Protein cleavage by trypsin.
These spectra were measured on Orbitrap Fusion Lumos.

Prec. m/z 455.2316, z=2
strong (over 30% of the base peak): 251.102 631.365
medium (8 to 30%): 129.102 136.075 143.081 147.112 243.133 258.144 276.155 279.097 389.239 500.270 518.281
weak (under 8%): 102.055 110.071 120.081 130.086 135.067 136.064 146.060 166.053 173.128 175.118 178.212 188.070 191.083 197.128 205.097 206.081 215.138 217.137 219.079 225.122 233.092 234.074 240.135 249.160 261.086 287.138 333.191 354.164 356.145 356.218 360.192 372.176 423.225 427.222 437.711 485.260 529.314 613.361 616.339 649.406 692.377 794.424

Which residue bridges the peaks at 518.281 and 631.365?
A difference of 113.084 is observed; it matches leucine or isoleucine (L/I), residue mass 113.084.

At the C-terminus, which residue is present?
K, that is, lysine.

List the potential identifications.
- DYLELEK (99%)

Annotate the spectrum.
251.102 a2; 631.365 y5; 136.075 Y immonium; 243.133 internal LE; 518.281 y4; 389.239 y3; 258.144 y2-H2O; 276.155 y2; 147.112 y1; 500.270 y4-H2O; 279.097 b2; 129.102 y1-H2O; 215.138 internal LE-CO; 130.086 y1-NH3; 356.218 internal LEL; 261.086 b2-H2O; 485.260 internal LELE; 225.122 internal LE-H2O; 102.055 E immonium; 372.176 internal ELE; 354.164 internal ELE-H2O; 794.424 y6